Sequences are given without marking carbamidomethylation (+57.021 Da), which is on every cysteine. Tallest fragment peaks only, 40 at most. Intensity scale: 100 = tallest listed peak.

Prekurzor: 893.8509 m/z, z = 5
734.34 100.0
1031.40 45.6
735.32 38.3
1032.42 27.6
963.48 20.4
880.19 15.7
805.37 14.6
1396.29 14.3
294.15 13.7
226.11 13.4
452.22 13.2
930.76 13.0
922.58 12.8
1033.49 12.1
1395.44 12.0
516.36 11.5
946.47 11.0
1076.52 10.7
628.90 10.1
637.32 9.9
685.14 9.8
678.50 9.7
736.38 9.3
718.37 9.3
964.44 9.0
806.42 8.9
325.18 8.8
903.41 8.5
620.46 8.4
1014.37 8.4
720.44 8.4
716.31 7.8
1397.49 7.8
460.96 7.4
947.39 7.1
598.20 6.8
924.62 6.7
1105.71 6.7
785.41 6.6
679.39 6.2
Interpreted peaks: no ion series assigned
Best match: no peptide assigned
Measured neutral mass: 4464.218 Da

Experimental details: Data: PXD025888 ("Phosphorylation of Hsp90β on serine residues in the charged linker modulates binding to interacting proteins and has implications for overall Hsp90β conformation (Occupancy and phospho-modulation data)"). The sample is from Homo sapiens. Mass spectrometer: Orbitrap Fusion. The fragment scans are low resolution (about ±0.5 m/z).